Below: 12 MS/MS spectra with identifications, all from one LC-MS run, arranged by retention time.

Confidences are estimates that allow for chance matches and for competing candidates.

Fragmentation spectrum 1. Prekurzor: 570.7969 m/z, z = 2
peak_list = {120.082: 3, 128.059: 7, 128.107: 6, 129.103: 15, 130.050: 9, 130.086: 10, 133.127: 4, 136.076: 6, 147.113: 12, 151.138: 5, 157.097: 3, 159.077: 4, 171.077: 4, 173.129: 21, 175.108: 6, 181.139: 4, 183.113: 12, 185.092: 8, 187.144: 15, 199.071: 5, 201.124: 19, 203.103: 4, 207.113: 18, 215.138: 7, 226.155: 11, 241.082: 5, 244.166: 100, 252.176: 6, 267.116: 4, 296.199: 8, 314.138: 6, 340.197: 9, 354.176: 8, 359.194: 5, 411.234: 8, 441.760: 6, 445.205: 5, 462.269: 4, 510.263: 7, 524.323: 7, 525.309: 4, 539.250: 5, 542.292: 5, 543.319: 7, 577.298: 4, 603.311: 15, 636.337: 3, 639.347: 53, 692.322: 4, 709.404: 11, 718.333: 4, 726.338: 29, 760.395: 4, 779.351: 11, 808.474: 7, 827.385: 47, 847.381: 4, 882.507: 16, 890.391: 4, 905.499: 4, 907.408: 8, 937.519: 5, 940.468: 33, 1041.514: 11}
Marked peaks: 147.113 is y1, 244.166 is y2, 359.194 is y3, 543.319 is y5, 882.507 is y7, 441.760 is y7 2+, 130.050 is b1, 129.103 is y1-H2O, 130.086 is y1-NH3, 226.155 is y2-H2O, 525.309 is y5-H2O, 241.082 is b2-H2O, 411.234 is internal PK(+114.04)A, 524.323 is internal PK(+114.04)AI, 542.292 is internal K(+114.04)AID, 639.347 is internal PK(+114.04)AID
Best match: (+42.01)-SEPK(+114.04)AIDPK
Confidence: very high
Explained intensity: 39% | Observed mass: 1139.579 Da
Likely co-fragmented peptide: SFQSDDSSLR (2+, m/z 571.26): 462.269 is y4, 577.298 is y5, 692.322 is y6, 779.351 is y7, 907.408 is y8

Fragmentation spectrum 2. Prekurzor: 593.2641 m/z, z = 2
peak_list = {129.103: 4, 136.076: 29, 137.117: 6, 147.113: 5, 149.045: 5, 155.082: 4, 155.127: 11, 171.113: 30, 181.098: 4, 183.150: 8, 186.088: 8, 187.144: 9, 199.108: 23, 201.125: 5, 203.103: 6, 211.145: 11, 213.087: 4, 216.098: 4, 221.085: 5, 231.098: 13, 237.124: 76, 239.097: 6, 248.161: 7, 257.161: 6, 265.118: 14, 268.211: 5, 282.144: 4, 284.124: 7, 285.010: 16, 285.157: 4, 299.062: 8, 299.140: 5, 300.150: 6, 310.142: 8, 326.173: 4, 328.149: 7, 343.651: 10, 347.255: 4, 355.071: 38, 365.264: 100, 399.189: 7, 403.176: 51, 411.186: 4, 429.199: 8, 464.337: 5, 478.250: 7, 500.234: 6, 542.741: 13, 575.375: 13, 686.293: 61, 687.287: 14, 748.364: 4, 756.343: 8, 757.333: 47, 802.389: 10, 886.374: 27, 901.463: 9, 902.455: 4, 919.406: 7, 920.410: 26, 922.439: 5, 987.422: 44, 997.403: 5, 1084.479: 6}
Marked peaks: 403.176 is y2, 686.293 is y5, 343.651 is y5 2+, 757.333 is y6, 886.374 is y7, 987.422 is y8, 1084.479 is y9, 542.741 is y9 2+, 199.108 is b2, 429.199 is b4, 500.234 is b5, 181.098 is b2-H2O, 282.144 is b3-H2O, 411.186 is b4-H2O, 171.113 is a2, 284.124 is internal PAD, 310.142 is internal PTE-H2O, 328.149 is internal PTE, 399.189 is internal PTEA
Best match: TPTEAPADC[+125.0477]R
Confidence: high
Observed mass: 1184.514 Da

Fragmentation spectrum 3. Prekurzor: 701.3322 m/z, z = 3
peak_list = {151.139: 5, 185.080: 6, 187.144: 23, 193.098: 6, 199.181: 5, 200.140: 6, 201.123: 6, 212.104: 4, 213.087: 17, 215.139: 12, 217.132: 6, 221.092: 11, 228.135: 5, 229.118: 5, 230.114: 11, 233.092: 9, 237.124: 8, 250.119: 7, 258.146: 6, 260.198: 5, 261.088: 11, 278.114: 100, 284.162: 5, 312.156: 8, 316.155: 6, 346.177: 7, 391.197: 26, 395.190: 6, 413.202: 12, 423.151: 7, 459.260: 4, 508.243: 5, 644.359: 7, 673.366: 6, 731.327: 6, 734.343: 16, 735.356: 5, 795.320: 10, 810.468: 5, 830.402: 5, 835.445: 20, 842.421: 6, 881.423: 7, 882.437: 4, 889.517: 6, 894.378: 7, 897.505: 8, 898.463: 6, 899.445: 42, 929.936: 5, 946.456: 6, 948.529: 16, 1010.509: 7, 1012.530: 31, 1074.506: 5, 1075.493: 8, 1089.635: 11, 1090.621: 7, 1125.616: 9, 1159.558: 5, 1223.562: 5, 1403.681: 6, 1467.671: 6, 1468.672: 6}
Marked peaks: 795.320 is y6, 894.378 is y7, 1223.562 is y9, 1467.671 is y11, 734.343 is y11 2+, 221.092 is b2, 423.151 is b4, 1159.558 is y9-CH4SO, 1403.681 is y11-CH4SO, 193.098 is a2, 1468.672 is y11 M+1
Best match: YGSDIVPFSK(+114.04)VDEEQM(+15.99)K
Confidence: high
Other contenders: YGSDIVPFSKVDEEQM(+15.99)K(+114.04) - very low
Localization is not certain.
Explained intensity: 13% | Observed mass: 2100.975 Da

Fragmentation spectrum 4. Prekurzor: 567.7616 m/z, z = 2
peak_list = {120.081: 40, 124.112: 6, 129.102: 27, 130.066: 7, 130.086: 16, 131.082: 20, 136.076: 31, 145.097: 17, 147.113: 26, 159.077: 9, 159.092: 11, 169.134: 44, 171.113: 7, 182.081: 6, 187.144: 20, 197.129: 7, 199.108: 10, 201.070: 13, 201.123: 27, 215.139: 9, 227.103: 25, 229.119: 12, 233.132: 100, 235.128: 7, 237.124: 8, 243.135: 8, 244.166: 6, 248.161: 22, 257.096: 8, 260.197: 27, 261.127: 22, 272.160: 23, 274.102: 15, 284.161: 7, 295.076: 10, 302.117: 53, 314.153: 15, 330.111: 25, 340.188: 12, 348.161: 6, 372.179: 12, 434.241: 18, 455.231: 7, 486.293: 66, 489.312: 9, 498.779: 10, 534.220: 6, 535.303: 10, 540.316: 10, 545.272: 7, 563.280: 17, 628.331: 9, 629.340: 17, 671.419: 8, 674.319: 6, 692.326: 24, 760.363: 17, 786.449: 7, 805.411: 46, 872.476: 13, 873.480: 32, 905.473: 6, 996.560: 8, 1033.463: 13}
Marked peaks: 147.113 is y1, 248.161 is y2, 434.241 is y3, 563.280 is y4, 692.326 is y5, 805.411 is y6, 1033.463 is y7, 330.111 is b2, 129.102 is y1-H2O, 130.086 is y1-NH3, 545.272 is y4-H2O, 674.319 is y5-H2O, 302.117 is a2, 372.179 is internal LEE, 159.092 is immonium W
Best match: TC[+125.0477]LEEWTK
Confidence: high
Observed mass: 1133.509 Da
Likely co-fragmented peptide: M(+15.99)ISDAIPELK (2+, m/z 566.80): 260.197 is y2, 261.127 is b2, 348.161 is b3, 486.293 is y4, 534.220 is b5, 872.476 is y8

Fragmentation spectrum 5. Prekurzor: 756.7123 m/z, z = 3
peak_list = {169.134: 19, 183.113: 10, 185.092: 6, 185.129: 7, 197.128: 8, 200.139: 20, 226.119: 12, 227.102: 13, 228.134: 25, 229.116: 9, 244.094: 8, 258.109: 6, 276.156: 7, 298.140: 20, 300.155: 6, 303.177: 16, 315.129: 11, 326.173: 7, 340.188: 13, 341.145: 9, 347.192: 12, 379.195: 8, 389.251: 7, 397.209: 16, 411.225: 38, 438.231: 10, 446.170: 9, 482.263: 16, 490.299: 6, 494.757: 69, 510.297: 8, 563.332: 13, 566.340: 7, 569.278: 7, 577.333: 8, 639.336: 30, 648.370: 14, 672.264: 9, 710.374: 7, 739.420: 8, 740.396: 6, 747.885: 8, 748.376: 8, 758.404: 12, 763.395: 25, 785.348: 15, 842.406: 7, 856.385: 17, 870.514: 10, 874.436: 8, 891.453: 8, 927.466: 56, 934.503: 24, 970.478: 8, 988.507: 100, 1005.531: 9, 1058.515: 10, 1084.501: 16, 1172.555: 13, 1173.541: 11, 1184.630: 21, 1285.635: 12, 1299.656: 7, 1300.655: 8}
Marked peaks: 389.251 is y2, 490.299 is y3, 577.333 is y4, 648.370 is y5, 763.395 is y6, 891.453 is y7, 988.507 is y8, 494.757 is y8 2+, 1184.630 is y10, 1299.656 is y11, 446.170 is b5, 672.264 is b7, 785.348 is b8, 856.385 is b9, 1084.501 is b11, 244.094 is internal GGE, 258.109 is internal GEA, 298.140 is internal EAP, 300.155 is internal ALD, 315.129 is internal QDA, 326.173 is internal LDP, 340.188 is internal PEL, 341.145 is internal PQD, 397.209 is internal ALDP, 411.225 is internal APEL, 639.336 is internal PELALD, 1300.655 is y11 M+1
Best match: MGGEAPELALDPVPQDASTK(+114.04)K
Confidence: high
Explained intensity: 53% | Observed mass: 2267.115 Da

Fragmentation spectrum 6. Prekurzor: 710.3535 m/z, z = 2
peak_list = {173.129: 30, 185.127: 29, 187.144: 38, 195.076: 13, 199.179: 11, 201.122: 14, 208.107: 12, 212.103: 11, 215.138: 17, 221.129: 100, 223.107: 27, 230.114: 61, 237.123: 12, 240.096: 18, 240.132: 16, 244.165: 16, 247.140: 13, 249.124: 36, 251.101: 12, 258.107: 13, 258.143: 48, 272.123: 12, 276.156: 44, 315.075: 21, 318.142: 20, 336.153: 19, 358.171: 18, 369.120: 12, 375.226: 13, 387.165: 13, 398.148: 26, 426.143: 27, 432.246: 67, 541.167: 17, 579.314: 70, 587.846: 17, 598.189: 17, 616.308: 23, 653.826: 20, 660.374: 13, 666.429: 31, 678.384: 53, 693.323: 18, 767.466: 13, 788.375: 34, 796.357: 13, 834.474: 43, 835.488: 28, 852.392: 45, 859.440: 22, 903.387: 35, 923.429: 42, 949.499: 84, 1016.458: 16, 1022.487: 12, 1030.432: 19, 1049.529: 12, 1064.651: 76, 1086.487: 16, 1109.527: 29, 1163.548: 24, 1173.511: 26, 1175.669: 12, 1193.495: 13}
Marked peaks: 276.156 is y2, 375.226 is y3, 432.246 is y4, 579.314 is y5, 678.384 is y6, 834.474 is y8, 949.499 is y9, 258.143 is y2-H2O, 660.374 is y6-H2O, 272.123 is internal DGV
Best match: C[+125.0477]K[+114.0429]DGVVFGVEK
Confidence: high
Observed mass: 1418.692 Da

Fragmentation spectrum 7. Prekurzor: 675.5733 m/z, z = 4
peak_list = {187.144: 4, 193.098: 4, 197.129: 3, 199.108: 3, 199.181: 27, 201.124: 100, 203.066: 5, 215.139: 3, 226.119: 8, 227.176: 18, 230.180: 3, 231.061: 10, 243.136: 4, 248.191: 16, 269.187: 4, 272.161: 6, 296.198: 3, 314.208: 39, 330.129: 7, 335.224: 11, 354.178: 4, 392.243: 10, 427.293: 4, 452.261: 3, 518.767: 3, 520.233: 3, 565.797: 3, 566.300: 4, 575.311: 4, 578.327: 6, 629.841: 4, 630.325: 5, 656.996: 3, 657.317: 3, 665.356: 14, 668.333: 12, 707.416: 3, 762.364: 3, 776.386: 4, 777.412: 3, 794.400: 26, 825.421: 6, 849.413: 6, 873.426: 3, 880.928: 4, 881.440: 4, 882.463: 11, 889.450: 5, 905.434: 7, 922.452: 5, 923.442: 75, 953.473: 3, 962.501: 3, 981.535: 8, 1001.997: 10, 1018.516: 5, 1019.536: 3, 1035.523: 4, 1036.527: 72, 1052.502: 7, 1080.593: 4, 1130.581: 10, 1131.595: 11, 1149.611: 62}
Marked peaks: 520.233 is y4, 762.364 is y5, 849.413 is y6, 962.501 is y7, 1130.581 is y9, 565.797 is y9 2+, 629.841 is y10 2+, 825.421 is y13 2+, 889.450 is y14 2+, 953.473 is y15 2+, 1001.997 is y16 2+, 668.333 is y16 3+, 231.061 is b2, 330.129 is b3, 880.928 is y14-NH3 2+, 203.066 is a2, 566.300 is y9 2+ M+1
Best match: DDVFGYPQQFEDKPALSK(+114.04)TEDR
Confidence: high
Explained intensity: 13% | Observed mass: 2698.264 Da

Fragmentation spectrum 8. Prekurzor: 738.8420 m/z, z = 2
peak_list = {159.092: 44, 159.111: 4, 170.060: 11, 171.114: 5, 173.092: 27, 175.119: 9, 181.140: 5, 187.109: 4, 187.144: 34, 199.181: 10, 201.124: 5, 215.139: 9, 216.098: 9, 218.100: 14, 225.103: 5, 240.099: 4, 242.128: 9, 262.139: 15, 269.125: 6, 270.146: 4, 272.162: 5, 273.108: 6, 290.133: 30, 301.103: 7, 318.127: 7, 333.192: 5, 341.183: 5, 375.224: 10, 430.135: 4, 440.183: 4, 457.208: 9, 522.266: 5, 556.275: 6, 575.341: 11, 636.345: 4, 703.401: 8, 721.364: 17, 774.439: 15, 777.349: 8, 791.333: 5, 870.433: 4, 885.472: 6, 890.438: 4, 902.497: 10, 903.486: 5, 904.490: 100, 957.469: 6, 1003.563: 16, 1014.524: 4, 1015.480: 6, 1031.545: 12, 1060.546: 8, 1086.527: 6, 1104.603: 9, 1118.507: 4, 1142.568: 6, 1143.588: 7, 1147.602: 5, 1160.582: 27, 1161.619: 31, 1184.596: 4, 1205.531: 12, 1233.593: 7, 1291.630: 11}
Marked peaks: 333.192 is y2, 777.349 is y6, 890.438 is y7, 1118.507 is y8, 1205.531 is y9, 173.092 is b2, 272.162 is b3, 341.183 is b4-H2O, 159.092 is immonium W
Best match: TAVSC[+125.0477]LSQNDWK
Confidence: high
Observed mass: 1475.669 Da

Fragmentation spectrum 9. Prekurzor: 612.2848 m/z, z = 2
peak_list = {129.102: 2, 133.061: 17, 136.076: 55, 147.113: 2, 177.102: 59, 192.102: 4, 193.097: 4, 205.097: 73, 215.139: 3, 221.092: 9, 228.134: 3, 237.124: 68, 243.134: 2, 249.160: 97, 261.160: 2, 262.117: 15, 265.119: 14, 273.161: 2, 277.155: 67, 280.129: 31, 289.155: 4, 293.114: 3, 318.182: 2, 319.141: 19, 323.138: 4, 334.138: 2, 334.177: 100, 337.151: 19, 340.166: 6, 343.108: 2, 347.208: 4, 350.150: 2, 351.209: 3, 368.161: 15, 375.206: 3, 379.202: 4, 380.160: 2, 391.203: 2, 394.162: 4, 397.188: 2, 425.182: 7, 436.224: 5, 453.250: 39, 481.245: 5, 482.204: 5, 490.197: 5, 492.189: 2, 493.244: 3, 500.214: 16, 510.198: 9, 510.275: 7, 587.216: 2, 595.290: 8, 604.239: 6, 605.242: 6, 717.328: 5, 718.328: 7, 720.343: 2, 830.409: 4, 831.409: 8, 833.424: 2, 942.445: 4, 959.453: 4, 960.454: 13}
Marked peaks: 147.113 is y1, 490.197 is y3, 604.239 is y4, 717.328 is y5, 830.409 is y6, 959.453 is y7, 265.119 is b2, 394.162 is b3, 129.102 is y1-H2O, 587.216 is y4-NH3, 237.124 is a2, 136.076 is immonium Y
Best match: TYELLNC[+125.0477]DK
Confidence: high
Observed mass: 1222.555 Da

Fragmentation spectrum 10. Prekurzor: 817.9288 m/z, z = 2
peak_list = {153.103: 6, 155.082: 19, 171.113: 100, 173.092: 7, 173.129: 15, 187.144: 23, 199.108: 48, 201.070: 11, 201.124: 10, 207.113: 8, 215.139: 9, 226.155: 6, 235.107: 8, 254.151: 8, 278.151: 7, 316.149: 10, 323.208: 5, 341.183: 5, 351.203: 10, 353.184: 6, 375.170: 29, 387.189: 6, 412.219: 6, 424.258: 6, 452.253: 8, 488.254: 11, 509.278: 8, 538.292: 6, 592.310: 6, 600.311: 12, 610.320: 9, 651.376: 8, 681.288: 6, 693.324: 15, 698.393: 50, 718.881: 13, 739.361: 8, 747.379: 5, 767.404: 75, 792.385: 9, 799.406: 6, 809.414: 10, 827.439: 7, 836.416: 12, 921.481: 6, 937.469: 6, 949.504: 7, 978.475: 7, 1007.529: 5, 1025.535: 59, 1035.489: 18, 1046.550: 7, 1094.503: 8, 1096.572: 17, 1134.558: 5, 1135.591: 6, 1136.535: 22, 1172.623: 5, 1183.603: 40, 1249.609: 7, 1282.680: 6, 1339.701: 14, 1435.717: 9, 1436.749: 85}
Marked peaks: 375.170 is y2, 488.254 is y3, 698.393 is y5, 827.439 is y6, 1025.535 is y8, 1096.572 is y9, 1183.603 is y10, 592.310 is y10 2+, 1282.680 is y11, 1339.701 is y12, 1436.749 is y13, 718.881 is y13 2+, 767.404 is y14 2+, 199.108 is b2, 353.184 is b4, 452.253 is b5, 610.320 is b7, 937.469 is b10, 1007.529 is y8-H2O, 278.151 is b3-H2O, 171.113 is a2, 424.258 is a5, 809.414 is parent-NH3 2+, 155.082 is internal PG, 254.151 is internal PGV, 341.183 is internal PGVS, 351.203 is internal PPGV, 412.219 is internal PGVSA, 538.292 is internal PTEPL, 651.376 is internal PTEPLL
Best match: TPPGVSAPTEPLLC[+125.0477]K
Confidence: high
Observed mass: 1633.843 Da

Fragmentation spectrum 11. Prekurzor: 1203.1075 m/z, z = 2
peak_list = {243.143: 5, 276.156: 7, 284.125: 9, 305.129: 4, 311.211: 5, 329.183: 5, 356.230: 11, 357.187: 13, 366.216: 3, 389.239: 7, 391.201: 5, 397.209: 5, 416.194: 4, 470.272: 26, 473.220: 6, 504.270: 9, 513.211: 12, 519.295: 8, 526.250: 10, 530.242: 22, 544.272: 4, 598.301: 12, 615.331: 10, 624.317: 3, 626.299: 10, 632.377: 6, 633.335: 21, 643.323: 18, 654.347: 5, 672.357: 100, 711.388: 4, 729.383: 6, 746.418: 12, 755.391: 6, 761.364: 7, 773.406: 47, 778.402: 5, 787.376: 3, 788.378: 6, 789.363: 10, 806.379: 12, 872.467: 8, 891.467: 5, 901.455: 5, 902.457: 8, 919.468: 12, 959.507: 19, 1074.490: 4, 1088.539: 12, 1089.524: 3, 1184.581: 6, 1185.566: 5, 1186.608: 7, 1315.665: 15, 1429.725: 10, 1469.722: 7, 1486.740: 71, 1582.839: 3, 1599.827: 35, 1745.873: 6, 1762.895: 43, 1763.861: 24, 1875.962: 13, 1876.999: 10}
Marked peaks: 276.156 is y2, 389.239 is y3, 504.270 is y4, 672.357 is y6, 773.406 is y7, 872.467 is y8, 959.507 is y9, 1088.539 is y10, 1315.665 is y12, 1429.725 is y13, 1486.740 is y14, 1599.827 is y15, 1762.895 is y16, 1875.962 is y17, 530.242 is b3, 643.323 is b4, 806.379 is b5, 919.468 is b6, 654.347 is y6-H2O, 755.391 is y7-H2O, 1184.581 is y11-H2O, 1185.566 is y11-NH3, 1469.722 is y14-NH3, 1745.873 is y16-NH3, 513.211 is b3-NH3, 626.299 is b4-NH3, 788.378 is b5-H2O, 789.363 is b5-NH3, 901.455 is b6-H2O, 902.457 is b6-NH3, 1186.608 is b9-NH3, 615.331 is a4, 284.125 is internal PAD, 356.230 is internal K(+114.04)L, 357.187 is internal NK(+114.04), 397.209 is internal PADL, 470.272 is internal NK(+114.04)L, 519.295 is internal K(+114.04)LY, 526.250 is internal PADLE, 632.377 is internal K(+114.04)LYI, 633.335 is internal NK(+114.04)LY
Best match: (+42.01)-MNK(+114.04)LYIGNLNESVTPADLEK
Confidence: very high
Explained intensity: 83% | Observed mass: 2404.200 Da

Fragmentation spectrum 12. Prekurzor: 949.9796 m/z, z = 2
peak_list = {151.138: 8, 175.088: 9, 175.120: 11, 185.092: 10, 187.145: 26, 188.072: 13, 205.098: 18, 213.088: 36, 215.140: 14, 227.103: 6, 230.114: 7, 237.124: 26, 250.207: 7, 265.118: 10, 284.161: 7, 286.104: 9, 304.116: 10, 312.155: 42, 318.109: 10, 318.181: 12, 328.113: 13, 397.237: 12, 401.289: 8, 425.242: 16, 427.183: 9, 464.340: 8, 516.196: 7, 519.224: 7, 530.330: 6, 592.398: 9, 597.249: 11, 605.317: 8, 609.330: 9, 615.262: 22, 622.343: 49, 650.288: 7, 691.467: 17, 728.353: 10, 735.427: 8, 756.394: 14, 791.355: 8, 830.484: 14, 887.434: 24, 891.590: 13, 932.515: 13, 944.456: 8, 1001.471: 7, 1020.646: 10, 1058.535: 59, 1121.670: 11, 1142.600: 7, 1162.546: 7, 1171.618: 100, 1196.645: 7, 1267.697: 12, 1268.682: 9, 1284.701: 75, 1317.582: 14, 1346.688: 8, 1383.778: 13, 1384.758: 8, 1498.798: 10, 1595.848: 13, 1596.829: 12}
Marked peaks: 175.120 is y1, 401.289 is y3, 530.330 is y4, 830.484 is y7, 1058.535 is y8, 1171.618 is y9, 1284.701 is y10, 1383.778 is y11, 1498.798 is y12, 1595.848 is y13, 304.116 is b3, 516.196 is b5, 615.262 is b6, 728.353 is b7, 286.104 is b3-H2O, 597.249 is b6-H2O, 312.155 is internal PDV, 328.113 is internal DPD, 425.242 is internal PDVI, 427.183 is internal DPDV
Best match: TSDPDVILC[+125.0477]NSVELIR
Confidence: high
Observed mass: 1897.945 Da

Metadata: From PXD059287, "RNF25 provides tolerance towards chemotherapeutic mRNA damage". Organism: Homo sapiens. The study asks how cells tolerate RNA damage caused by the chemotherapeutic nucleoside analogue azacytidine, and identifies RNF25 as a resistance factor and GCN1/GCN2 as mediators of the integrated stress response. Triple-SILAC-labelled HAP1 cells of different genotypes (control AAVS, RNF25, GCN1 or GCN2 knockout) were treated with cytidine or azacytidine for 4 hours. Labels were pooled, and ubiquitylome (diGly) and phosphoproteome enrichments were analysed. Proteins were subjected to digestion with trypsin. Spectra were acquired by HCD fragmentation; the instrument was Q Exactive Plus.